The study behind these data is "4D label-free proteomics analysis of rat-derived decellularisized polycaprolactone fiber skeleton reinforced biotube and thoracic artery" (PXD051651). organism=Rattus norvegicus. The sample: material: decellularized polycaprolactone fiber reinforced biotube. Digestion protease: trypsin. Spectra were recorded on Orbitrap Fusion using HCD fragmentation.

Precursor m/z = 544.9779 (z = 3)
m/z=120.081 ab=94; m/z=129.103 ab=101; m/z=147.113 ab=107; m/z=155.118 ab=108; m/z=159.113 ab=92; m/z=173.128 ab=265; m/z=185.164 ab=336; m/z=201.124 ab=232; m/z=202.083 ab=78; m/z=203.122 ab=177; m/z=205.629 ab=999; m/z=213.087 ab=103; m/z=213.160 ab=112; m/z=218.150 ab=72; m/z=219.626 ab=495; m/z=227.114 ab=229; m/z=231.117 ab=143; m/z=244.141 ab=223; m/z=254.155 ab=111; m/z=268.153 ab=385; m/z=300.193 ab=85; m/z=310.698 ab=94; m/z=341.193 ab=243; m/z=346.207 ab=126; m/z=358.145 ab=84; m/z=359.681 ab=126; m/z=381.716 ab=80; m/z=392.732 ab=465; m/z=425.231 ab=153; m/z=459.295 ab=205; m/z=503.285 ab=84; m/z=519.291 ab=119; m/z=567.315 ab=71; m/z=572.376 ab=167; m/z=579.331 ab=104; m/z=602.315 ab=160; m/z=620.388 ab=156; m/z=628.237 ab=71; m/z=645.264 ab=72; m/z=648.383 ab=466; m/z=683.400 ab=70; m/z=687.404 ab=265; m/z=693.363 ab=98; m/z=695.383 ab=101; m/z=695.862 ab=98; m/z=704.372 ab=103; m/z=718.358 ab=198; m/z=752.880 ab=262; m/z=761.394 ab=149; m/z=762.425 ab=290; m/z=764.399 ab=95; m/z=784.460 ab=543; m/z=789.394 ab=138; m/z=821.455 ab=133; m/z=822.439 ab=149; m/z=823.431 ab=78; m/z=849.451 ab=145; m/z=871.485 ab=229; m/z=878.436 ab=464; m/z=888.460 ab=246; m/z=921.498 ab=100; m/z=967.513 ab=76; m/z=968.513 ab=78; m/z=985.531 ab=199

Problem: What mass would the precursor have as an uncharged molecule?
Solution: Take the m/z, subtract 1.00728, multiply what remains by 3, and you get 1631.912 Da.

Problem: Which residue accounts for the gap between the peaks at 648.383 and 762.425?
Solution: The residue mass of asparagine (N) is 114.043, which matches the gap of 114.042.

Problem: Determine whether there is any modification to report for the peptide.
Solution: The answer is no.

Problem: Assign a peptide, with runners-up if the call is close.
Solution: SRPPPINSPDILQAK
How sure: 0.90
Lower-ranked matches: none found

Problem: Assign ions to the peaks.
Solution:
mz,ion
129.103,y1-H2O
147.113,y1
201.124,y2-NH3
202.083,NS internal
213.087,PD internal
218.150,y2
219.626,b4 2+
227.114,b2-NH3
244.141,b2
268.153,b5 2+
341.193,b3
346.207,y3
381.716,b7 2+
392.732,y7 2+
425.231,b8 2+
459.295,y4
519.291,PPPIN internal
567.315,PDILQ internal
572.376,y5
620.388,a6
648.383,b6
687.404,y6
695.383,y13 2+
762.425,b7
784.460,y7
849.451,b8
871.485,y8
967.513,y9-H2O
968.513,y9-NH3
985.531,y9

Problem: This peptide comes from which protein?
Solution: Poly [ADP-ribose] polymerase (Parp3, A0A8I5ZLL0), residues 261 to 275.

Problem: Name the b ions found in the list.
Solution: b2, b3, b4, b5, b6, b7 and b8.